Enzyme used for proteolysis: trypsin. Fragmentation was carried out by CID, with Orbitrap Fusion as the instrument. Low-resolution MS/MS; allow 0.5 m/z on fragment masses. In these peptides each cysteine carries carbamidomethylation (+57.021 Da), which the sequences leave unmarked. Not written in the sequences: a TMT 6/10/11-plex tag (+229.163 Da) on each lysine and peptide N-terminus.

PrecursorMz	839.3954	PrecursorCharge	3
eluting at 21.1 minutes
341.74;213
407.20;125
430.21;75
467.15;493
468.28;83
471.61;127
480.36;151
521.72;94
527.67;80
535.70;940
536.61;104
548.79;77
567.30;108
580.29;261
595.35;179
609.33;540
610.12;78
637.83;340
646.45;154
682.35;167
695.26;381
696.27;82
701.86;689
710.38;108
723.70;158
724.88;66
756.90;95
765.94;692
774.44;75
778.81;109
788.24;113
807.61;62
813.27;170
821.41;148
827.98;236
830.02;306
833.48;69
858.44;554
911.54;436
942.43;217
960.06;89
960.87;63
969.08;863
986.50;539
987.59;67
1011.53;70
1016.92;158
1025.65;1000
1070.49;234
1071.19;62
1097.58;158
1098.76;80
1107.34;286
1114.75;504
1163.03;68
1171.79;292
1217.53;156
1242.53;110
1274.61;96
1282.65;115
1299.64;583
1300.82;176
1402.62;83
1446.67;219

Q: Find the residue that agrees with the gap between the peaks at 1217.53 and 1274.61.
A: The gap amounts to 57.08; the matching residue is glycine (G) at residue mass 57.02.

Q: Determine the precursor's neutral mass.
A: Subtract 1.00728 from the m/z and multiply the result by 3: 2515.164 Da.

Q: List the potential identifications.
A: TVHDMEQFGQQQYDIYER
Confidence in the match: almost certain

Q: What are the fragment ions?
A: 1025.65 -> b15++, 535.70 -> b7++, 969.08 -> b14++, 765.94 -> b11++, 701.86 -> b10++, 1299.64 -> y10, 858.44 -> y6, 609.33 -> b8++, 986.50 -> y7, 467.15 -> y3, 911.54 -> b13++, 695.26 -> y5, 637.83 -> b9++, 830.02 -> b12++, 1171.79 -> b17++, 1107.34 -> b16++, 580.29 -> y4, 1070.49 -> b7, 1446.67 -> y11, 942.43 -> b6, 341.74 -> b4++, 1300.82 -> y10 M+1, 813.27 -> b5, 682.35 -> b4, 1016.92 -> b15-NH3++ or b15-H2O++, 1217.53 -> b8, 407.20 -> b5++, 788.24 -> y12++, 1242.53 -> y9, 778.81 -> y12-H2O++, 567.30 -> b3, 1274.61 -> b9, 756.90 -> b11-H2O++, 960.06 -> b14-H2O++, 468.28 -> y3 M+1, 1402.62 -> b10, 696.27 -> y5 M+1, 548.79 -> y8-H2O++, 430.21 -> b2, 833.48 -> precursor-H2O+++, 987.59 -> y7 M+1